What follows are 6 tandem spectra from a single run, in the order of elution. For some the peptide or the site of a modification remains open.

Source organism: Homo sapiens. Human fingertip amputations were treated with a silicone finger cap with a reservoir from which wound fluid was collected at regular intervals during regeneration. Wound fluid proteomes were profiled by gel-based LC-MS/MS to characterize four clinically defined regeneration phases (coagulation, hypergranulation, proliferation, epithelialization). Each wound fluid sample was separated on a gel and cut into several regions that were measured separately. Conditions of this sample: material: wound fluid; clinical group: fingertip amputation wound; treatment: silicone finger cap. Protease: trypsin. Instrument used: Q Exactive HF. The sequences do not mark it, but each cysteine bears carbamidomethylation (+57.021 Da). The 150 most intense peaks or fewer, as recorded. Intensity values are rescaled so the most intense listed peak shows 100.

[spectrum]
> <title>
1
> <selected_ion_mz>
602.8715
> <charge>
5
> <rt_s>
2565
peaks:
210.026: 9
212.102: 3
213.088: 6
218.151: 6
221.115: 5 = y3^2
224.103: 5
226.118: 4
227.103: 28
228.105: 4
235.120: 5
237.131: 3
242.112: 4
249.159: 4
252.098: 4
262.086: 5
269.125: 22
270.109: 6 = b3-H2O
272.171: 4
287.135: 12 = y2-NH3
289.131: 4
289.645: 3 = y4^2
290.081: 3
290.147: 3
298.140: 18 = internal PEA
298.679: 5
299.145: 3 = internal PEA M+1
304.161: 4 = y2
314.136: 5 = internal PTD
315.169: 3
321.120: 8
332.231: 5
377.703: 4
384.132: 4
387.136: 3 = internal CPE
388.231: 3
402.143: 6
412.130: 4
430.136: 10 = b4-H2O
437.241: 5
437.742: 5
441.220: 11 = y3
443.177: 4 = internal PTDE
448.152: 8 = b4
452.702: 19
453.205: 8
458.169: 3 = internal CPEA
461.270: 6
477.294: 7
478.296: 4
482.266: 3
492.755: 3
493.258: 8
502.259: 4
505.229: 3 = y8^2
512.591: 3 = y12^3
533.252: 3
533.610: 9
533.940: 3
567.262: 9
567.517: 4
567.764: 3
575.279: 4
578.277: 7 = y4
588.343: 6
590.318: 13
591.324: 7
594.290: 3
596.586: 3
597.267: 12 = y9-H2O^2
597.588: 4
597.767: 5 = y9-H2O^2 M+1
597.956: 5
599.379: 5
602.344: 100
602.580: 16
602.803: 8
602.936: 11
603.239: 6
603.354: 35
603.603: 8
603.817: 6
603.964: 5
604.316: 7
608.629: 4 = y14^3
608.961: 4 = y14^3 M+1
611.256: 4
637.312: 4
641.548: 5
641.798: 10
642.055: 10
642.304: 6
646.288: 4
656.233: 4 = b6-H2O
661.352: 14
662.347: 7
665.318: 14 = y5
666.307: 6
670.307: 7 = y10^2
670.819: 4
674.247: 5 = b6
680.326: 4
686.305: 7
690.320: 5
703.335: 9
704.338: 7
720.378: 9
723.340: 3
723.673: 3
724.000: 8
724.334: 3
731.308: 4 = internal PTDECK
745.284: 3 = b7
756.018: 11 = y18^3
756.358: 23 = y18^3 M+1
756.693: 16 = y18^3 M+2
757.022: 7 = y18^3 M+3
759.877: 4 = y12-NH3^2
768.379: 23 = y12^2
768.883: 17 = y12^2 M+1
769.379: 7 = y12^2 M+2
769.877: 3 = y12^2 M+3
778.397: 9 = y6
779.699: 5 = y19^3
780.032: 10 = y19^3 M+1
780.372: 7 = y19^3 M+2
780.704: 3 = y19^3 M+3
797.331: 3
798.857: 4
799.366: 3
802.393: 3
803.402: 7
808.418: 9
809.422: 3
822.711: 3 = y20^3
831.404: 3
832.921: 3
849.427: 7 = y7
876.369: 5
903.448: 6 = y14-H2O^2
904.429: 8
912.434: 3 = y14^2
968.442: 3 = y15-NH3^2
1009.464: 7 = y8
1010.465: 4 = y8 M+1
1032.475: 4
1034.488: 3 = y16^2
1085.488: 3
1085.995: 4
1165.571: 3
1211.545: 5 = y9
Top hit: EGTCPEAPTDECKPVKW(ox)CALSHHER, strong, 85%

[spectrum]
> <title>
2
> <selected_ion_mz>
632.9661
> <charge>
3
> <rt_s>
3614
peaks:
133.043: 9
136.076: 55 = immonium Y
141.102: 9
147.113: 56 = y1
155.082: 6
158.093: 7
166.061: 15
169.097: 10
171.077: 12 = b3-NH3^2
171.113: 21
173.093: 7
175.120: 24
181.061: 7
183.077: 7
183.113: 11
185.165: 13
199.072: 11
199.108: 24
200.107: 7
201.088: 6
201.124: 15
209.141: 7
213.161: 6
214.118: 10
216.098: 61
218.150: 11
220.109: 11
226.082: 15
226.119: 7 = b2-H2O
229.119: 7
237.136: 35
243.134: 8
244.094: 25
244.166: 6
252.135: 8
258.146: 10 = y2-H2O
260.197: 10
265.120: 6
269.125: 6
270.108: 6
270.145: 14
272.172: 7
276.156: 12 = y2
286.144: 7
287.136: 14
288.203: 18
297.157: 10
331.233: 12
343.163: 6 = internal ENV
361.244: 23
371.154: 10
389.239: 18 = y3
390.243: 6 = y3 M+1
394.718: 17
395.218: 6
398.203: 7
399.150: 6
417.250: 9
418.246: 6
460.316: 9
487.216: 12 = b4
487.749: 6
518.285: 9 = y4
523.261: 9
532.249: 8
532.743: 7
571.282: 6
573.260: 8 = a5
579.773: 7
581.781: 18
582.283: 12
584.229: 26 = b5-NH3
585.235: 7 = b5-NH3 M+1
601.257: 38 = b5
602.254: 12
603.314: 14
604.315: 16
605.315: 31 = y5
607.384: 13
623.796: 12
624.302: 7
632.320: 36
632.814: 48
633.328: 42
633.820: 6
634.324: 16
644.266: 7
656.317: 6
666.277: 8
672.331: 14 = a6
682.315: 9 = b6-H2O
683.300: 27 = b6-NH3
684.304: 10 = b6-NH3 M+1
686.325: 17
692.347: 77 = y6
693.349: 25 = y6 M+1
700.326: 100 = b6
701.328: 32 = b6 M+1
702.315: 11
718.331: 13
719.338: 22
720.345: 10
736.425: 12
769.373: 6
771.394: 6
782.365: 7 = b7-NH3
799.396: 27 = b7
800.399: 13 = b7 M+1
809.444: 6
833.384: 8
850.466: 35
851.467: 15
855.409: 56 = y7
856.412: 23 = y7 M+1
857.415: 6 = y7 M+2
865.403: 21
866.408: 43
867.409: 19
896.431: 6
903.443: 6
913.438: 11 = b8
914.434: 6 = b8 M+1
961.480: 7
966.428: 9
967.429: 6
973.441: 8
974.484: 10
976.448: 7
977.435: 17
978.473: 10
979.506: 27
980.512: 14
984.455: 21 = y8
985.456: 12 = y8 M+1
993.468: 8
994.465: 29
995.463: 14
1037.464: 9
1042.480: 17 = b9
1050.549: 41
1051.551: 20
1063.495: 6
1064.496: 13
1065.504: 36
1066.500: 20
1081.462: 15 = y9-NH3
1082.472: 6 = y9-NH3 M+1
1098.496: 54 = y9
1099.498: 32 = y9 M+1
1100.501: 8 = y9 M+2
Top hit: KDNENVVNEYSSELEK, very strong, 99%

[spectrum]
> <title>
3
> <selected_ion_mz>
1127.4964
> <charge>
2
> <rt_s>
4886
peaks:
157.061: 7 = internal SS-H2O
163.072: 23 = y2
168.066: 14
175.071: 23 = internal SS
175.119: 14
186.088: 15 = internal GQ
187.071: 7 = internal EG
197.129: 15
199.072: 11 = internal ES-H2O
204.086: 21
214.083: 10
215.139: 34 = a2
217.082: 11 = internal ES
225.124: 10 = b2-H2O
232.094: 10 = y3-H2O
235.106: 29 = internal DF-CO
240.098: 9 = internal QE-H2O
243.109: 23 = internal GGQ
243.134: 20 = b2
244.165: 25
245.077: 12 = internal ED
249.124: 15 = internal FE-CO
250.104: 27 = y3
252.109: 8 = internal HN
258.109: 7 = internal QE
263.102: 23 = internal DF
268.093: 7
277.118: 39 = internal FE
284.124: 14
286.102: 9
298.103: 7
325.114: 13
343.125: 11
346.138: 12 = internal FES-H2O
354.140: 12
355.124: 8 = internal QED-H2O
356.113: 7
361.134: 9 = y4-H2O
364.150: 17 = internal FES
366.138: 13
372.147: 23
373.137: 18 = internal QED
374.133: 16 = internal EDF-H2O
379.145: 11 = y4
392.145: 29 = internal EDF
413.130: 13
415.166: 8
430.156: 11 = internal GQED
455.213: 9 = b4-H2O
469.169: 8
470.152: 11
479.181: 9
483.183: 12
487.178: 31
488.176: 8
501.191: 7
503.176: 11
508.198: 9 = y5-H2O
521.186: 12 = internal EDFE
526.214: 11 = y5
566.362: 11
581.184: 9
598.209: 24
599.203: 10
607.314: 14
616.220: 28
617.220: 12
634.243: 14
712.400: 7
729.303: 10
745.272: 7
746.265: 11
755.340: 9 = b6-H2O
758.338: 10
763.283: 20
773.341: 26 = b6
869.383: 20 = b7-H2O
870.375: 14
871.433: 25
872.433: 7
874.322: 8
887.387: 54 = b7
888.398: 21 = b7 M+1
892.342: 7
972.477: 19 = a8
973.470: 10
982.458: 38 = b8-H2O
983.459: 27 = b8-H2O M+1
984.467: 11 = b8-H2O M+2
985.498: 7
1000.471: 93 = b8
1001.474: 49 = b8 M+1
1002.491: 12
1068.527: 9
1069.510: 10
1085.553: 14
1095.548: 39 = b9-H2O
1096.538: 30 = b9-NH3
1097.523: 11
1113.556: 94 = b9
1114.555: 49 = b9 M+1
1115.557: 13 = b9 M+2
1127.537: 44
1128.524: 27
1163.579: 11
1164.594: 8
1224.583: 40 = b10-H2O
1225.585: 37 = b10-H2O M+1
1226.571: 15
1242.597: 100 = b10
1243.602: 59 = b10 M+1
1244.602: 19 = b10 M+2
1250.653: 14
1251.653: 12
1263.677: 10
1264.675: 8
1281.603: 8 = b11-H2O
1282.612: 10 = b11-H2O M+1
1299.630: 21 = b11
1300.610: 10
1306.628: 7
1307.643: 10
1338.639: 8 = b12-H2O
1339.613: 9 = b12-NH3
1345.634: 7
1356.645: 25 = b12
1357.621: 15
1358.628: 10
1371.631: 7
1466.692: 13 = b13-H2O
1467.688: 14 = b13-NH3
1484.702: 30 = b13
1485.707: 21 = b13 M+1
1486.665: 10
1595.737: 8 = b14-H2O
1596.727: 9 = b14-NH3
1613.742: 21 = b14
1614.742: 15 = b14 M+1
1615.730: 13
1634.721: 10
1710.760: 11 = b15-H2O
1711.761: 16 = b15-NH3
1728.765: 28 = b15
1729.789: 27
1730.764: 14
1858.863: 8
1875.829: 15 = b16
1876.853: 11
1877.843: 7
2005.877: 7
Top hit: EIETYHNLLEGGQEDFESSG, very strong, 99%

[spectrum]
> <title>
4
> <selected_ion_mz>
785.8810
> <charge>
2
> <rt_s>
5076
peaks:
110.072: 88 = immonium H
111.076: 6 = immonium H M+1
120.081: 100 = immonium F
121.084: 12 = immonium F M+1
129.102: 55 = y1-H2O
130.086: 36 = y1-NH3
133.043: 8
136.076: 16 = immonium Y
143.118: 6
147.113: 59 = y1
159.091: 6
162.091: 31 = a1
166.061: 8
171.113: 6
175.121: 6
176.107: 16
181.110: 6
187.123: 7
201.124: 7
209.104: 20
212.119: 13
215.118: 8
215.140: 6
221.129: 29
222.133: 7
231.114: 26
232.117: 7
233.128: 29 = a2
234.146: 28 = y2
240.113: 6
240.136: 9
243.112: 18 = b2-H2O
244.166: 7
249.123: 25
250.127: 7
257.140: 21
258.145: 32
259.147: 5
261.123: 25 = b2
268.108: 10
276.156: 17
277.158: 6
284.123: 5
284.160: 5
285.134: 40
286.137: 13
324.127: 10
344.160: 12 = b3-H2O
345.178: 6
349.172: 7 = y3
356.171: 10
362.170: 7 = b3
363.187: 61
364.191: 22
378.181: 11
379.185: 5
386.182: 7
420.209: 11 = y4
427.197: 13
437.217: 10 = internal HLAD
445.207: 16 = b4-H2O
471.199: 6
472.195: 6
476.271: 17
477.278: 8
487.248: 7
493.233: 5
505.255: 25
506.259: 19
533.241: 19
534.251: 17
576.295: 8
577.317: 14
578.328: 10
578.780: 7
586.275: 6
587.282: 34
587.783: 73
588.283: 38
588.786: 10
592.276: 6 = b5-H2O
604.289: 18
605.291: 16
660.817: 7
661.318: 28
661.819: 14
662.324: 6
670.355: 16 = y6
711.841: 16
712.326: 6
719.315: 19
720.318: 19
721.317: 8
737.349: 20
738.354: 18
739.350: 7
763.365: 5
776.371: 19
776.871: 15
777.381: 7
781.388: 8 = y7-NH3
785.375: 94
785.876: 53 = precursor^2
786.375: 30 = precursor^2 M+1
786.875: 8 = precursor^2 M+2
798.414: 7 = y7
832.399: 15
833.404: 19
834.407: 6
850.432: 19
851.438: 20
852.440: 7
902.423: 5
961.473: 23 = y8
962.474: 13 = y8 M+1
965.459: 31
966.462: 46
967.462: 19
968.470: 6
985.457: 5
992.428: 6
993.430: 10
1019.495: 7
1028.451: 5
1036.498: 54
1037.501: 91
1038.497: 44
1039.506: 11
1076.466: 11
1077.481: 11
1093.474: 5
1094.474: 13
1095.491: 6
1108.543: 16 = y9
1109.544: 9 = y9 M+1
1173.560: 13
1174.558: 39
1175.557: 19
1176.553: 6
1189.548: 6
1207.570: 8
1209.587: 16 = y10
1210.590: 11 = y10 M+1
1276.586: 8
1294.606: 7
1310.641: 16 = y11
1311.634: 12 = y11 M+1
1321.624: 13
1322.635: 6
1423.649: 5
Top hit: (ac)-FATTFYQHLADSK, strong, 90%

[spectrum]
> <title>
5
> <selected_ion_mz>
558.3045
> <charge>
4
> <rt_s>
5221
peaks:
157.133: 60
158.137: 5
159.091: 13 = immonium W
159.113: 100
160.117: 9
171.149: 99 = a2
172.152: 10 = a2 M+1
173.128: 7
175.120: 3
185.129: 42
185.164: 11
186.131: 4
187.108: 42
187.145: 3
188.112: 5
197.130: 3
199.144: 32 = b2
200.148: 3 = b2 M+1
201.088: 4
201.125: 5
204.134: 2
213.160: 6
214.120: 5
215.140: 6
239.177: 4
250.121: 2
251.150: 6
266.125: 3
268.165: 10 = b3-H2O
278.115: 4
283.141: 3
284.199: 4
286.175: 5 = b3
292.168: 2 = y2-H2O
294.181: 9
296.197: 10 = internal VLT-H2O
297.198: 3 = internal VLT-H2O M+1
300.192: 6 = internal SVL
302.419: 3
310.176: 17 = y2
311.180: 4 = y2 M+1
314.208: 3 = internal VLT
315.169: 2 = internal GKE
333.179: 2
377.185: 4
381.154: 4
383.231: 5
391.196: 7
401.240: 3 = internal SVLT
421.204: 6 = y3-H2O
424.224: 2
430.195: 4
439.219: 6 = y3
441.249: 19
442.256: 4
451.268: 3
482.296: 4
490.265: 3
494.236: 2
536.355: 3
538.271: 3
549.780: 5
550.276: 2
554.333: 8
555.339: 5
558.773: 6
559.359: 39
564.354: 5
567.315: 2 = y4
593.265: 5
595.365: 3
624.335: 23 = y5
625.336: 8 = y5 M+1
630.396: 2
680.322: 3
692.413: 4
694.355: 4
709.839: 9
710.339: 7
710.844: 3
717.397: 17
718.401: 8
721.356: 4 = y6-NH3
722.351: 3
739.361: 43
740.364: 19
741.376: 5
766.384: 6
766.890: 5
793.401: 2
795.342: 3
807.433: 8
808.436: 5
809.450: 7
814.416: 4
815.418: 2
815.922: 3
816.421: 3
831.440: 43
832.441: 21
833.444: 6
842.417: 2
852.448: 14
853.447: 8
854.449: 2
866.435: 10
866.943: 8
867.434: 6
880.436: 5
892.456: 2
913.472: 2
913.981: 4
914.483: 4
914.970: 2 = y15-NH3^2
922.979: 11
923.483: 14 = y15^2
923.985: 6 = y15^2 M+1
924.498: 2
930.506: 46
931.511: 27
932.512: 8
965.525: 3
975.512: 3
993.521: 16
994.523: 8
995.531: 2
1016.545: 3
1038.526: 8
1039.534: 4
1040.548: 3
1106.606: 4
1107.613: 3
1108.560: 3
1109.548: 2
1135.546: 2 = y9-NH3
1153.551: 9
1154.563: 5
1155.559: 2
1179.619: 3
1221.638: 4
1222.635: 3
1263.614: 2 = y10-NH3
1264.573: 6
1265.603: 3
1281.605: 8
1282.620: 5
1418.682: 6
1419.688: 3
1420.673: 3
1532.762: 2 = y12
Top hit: VVSVLTVVH(ox)QDWLNGKEYK, very weak, 20% / VVSVLTVVHQDW(ox)LNGKEYK, very weak, 15%
The doubt is over which residue is modified.

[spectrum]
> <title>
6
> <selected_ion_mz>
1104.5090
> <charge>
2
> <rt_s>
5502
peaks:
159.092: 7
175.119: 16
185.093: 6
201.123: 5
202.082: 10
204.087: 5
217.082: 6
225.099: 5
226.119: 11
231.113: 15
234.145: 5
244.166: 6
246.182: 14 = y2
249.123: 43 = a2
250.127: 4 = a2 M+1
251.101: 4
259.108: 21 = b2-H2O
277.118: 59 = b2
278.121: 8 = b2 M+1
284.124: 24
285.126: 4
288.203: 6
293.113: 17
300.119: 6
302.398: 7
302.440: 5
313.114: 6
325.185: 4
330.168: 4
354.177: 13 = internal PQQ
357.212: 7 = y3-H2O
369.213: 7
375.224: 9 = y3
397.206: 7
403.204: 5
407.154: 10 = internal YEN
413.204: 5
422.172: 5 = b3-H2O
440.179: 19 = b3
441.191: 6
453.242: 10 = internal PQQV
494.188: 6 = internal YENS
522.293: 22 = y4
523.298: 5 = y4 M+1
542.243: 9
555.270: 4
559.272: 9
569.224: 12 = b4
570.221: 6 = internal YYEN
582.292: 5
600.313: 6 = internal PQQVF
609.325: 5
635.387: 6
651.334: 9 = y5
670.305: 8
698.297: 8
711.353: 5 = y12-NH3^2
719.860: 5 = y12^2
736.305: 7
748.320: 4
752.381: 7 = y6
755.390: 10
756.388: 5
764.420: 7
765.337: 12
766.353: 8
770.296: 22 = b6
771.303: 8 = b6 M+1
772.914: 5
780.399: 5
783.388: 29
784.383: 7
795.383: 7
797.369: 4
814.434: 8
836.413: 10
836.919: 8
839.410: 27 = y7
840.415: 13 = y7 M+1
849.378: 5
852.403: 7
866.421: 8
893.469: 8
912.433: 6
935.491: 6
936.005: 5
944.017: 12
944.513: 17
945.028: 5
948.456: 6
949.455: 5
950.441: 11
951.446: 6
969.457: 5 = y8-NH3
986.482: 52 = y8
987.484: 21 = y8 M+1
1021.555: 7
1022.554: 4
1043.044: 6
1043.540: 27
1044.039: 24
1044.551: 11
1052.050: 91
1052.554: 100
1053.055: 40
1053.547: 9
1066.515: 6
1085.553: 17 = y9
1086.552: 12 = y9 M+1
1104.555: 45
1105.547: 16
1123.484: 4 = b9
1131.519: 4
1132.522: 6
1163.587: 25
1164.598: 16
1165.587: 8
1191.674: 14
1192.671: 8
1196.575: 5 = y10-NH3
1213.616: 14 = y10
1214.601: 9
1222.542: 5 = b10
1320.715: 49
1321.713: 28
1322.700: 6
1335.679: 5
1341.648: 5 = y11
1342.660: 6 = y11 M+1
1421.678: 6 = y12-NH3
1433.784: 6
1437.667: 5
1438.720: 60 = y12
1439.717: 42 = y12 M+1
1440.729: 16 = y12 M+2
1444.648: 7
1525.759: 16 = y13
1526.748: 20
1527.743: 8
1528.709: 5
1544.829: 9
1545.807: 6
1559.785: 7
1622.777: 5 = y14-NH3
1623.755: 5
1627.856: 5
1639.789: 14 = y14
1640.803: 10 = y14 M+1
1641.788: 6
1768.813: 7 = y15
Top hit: (ac)-AYYENSPQQVFSTEFEVK, strong, 85%